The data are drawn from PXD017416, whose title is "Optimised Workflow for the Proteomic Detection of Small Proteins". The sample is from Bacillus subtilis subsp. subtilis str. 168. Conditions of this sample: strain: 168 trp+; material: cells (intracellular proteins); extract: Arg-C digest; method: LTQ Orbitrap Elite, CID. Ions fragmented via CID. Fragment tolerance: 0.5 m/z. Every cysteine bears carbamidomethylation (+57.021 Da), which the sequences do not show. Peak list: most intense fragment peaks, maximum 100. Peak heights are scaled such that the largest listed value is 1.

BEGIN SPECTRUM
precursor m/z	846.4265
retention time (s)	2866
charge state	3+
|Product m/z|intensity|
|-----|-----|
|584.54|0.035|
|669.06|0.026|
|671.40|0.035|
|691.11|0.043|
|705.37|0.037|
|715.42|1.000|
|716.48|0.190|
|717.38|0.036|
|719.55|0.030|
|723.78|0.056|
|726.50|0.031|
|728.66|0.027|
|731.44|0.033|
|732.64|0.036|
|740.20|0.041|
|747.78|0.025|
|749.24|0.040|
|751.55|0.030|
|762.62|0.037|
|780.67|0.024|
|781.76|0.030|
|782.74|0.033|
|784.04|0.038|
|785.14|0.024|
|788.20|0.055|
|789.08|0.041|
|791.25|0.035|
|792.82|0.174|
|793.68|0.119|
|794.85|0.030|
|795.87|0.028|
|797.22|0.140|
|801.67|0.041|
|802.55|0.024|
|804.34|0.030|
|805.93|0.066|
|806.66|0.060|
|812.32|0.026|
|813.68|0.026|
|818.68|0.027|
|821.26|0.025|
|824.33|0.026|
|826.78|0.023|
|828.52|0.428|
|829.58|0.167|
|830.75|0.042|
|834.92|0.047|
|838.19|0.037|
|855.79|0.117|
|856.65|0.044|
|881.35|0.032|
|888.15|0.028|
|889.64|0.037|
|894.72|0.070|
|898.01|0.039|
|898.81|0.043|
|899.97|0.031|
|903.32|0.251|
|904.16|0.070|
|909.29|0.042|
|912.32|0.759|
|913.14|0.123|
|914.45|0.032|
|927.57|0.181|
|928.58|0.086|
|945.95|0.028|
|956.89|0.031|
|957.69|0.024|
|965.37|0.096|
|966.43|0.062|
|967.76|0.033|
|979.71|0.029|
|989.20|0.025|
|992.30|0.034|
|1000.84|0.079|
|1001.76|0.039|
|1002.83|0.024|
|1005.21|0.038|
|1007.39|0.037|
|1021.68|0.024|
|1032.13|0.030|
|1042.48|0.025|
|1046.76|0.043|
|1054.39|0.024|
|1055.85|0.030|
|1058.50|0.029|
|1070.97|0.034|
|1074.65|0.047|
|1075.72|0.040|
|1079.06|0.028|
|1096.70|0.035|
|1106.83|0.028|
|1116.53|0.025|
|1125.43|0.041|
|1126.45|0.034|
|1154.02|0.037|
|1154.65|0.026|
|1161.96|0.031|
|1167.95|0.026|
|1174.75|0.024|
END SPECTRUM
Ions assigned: b6 = 584.54 | b7 = 671.40 | y7 = 715.42 | y7+i = 716.48 | b15-H2O^2 = 797.22 | y8 = 828.52 | y8+i = 829.58 | b16^2 = 855.79 | b17-H2O^2 = 903.32 | b17^2 = 912.32 | y9 = 927.57 | y9+i = 928.58 | y10 = 1074.65
Rank 1: GALKTLSNEEGFESFVIPDDVGGR
How sure: 99%
Molecular formula: C111H173N29O39
Theoretical neutral mass: 2536.2445 Da
Explained intensity: 50%
Bond coverage: 6 of 23
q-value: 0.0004
Protein's organism: Bacillus subtilis
Precursor neutral mass: 2536.258 Da
Order not shown by the fragments: G1-L6, N8-S14, P18-R24